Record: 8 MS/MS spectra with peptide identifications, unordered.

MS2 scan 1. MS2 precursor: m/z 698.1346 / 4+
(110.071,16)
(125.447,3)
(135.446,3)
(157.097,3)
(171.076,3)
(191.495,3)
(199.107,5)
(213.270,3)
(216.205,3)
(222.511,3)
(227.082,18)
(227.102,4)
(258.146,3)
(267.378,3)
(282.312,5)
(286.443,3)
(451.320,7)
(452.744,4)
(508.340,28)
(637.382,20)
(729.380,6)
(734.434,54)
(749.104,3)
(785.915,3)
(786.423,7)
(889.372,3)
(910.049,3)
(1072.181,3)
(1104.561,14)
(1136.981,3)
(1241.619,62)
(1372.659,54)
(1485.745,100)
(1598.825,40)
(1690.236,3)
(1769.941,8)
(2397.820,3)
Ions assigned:
* 110.071 = immonium H
* 157.097 = int GV
* 199.107 = int PE-CO
* 227.102 = int PE
* 258.146 = int GVT
* 451.320 = y1+
* 508.340 = y2+
* 637.382 = y3+
* 734.434 = y4+
* 1104.561 = b7+
* 1241.619 = b8+
* 1372.659 = b9+
* 1485.745 = b10+
* 1598.825 = b11+
What it could be:
1) (tmtpro)-DQGWLAEHMLILGVTSPEGK(tmtpro)	high, 90%
Elemental formula: C113[13C]14H203N27[15N]4O36S
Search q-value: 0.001

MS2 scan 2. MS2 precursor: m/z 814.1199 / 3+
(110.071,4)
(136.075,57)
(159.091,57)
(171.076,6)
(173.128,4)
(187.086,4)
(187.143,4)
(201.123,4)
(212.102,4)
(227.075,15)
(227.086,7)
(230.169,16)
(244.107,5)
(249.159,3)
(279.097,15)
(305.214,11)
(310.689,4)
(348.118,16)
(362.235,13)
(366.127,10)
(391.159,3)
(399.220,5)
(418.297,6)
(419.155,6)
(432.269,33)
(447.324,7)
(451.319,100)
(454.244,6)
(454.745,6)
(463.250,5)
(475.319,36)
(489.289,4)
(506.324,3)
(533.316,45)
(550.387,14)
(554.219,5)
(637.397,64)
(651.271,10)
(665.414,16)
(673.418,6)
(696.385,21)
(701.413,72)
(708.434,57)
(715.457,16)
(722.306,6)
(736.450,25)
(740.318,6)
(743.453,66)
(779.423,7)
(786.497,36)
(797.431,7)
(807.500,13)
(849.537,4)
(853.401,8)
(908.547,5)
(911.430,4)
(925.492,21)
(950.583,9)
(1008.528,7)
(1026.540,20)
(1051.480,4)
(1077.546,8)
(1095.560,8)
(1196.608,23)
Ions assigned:
* 136.075 = immonium Y
* 305.214 = whole tag
* 399.220 = int LADV
* 418.297 = b1+
* 451.319 = y1+
* 550.387 = y2+
* 665.414 = y3+
* 696.385 = b3+
* 736.450 = y4+
* 779.423 = b4-H2O+
* 797.431 = b4+
* 849.537 = y5+
* 925.492 = b5+
* 950.583 = y6+
* 1008.528 = b6-H2O+
* 1026.540 = b6+
* 1095.560 = b7-H2O+
* 1196.608 = b8-H2O+
What it could be:
1) (tmtpro)-LYDTQTSTYITLADVK(tmtpro)	very high, 98%
Elemental formula: C98[13C]14H180N20[15N]4O35
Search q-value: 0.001

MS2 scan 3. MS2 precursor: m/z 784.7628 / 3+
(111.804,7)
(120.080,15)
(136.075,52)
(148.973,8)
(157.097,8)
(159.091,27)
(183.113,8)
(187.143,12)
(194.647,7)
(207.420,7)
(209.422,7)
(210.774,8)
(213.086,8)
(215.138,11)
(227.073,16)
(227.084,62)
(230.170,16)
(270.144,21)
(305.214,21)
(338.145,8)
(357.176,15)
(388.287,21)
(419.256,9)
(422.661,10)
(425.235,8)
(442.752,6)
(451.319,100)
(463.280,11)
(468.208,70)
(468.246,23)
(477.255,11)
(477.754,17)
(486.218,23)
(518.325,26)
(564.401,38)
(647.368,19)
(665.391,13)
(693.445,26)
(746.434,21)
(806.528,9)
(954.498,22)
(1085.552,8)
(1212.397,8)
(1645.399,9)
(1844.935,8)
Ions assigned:
* 120.080 = immonium F
* 136.075 = immonium Y
* 305.214 = whole tag
* 419.256 = b2+
* 451.319 = y1+
* 518.325 = b3+
* 564.401 = y2+
* 665.391 = b4+
* 693.445 = y3+
* 806.528 = y4+
What it could be:
1) (tmtpro)-GGVFSNAM(ox)LDAYIELK(tmtpro)	high, 90%
Elemental formula: C94[13C]14H172N20[15N]4O31S
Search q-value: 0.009

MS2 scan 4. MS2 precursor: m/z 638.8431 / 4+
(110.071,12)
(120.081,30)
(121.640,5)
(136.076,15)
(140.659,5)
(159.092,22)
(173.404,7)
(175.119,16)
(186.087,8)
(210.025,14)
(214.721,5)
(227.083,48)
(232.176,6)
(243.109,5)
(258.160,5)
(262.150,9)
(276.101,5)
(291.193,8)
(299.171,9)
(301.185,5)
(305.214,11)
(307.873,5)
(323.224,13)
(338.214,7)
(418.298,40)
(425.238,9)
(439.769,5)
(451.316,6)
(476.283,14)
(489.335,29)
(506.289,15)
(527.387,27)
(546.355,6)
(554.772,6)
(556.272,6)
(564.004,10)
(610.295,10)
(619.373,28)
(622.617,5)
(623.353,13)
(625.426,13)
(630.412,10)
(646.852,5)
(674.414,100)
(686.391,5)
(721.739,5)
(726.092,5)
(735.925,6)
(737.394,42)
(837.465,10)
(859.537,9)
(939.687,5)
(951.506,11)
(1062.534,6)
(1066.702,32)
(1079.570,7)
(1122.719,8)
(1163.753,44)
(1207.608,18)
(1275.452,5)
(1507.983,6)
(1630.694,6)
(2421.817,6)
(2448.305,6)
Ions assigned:
* 120.081 = immonium F
* 175.119 = y1+
* 262.150 = y2+
* 299.171 = int GQL
* 305.214 = whole tag
* 418.298 = b1+
* 476.283 = y4+
* 489.335 = b2+
* 546.355 = b3+
* 623.353 = y5+
* 674.414 = b4+
* 737.394 = y6+
What it could be:
1) (tmtpro)-LAGQLANQM(ox)QVQNVNFTLSR	high, 90%
Elemental formula: C103[13C]7H183N31[15N]2O34S
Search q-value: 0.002

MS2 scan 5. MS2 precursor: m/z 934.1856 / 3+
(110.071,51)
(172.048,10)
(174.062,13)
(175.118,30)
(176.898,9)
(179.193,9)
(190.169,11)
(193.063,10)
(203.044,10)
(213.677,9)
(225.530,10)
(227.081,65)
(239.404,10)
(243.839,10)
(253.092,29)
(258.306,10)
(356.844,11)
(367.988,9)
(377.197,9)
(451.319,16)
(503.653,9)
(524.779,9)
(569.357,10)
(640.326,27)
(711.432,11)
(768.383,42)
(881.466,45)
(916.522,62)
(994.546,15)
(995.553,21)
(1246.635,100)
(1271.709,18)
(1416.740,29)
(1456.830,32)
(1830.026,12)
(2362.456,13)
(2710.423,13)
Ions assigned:
* 110.071 = immonium H
* 175.118 = y1+
* 253.092 = int HD
* 640.326 = b3+
* 768.383 = b4+
* 881.466 = b5+
* 916.522 = y8+
* 994.546 = b6+
* 1246.635 = b8+
* 1271.709 = y11+
* 1416.740 = b10+
What it could be:
1) (tmtpro)-GYDQLIHDVALQNLPVVFALDR	high, 90%
Elemental formula: C122[13C]7H203N31[15N]2O36
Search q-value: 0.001

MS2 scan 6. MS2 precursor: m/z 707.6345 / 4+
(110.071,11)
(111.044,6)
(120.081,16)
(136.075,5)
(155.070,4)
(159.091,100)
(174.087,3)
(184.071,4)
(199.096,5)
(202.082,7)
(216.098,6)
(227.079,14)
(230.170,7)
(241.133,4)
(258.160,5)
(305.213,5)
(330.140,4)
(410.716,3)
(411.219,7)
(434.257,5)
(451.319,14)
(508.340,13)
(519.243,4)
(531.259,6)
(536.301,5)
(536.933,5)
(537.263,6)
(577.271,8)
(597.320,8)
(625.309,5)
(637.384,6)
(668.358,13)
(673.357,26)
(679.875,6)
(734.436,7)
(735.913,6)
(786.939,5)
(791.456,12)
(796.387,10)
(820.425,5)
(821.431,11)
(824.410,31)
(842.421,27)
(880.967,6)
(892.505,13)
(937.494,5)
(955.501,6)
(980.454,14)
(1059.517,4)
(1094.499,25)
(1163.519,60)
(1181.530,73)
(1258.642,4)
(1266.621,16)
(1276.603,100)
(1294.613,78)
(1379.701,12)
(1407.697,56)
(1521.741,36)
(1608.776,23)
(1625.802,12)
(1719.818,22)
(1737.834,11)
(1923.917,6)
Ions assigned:
* 110.071 = immonium H
* 136.075 = immonium Y
* 305.213 = whole tag
* 434.257 = b1+
* 451.319 = y1+
* 508.340 = y2+
* 597.320 = b2+
* 637.384 = y3+
* 668.358 = b3+
* 734.436 = y4+
* 735.913 = y11++
* 791.456 = y5+
* 824.410 = b5-H2O+
* 842.421 = b5+
* 892.505 = y6+
* 937.494 = b6-H2O+
* 955.501 = b6+
What it could be:
1) (tmtpro)-EYASSILGMTLVTHQTGPEGK(tmtpro)	very high, 99%
Elemental formula: C112[13C]14H205N27[15N]4O39S
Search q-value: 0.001

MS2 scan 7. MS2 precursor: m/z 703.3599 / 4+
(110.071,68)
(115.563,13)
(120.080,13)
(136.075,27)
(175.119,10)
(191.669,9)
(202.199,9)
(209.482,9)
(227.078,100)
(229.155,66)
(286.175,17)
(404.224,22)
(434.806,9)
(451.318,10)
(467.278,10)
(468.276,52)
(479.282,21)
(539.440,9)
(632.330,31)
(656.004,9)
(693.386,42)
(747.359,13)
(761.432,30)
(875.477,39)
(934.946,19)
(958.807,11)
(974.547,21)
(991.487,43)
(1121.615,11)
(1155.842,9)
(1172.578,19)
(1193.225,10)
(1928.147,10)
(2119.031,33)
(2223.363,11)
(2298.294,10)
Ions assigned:
* 110.071 = immonium H
* 136.075 = immonium Y
* 175.119 = y1+
* 404.224 = y4+
* 468.276 = b1+
* 632.330 = y6+
* 693.386 = b3+
* 747.359 = y7+
What it could be:
1) (tmtpro)-YPQHIEYRPQYNAVDIDATGR	high, 90%
Elemental formula: C119[13C]7H189N33[15N]2O38
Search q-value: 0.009

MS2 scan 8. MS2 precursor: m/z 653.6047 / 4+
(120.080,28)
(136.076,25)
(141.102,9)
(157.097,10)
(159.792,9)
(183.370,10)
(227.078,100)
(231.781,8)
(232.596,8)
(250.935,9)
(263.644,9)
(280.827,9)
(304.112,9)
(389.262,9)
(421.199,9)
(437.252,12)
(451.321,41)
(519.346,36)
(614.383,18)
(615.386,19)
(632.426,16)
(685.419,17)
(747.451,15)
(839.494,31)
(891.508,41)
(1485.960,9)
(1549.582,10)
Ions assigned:
* 120.080 = immonium F
* 136.076 = immonium Y
* 157.097 = int GV
* 451.321 = y1+
* 519.346 = b2+
* 614.383 = y2+
* 632.426 = b3+
* 685.419 = y3+
* 747.451 = b4+
* 839.494 = y5+
* 891.508 = b6+
What it could be:
1) (tmtpro)-TLLDSGVEFDMLFGPAYK(tmtpro)	high, 90%
Elemental formula: C109[13C]14H189N21[15N]4O34S
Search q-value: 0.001

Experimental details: Digestion of the proteins employed trypsin. Spectra were acquired on Orbitrap Exploris 480. The peak lists were processed by MaxQuant, which moves fragments of known charge to their 1+ m/z.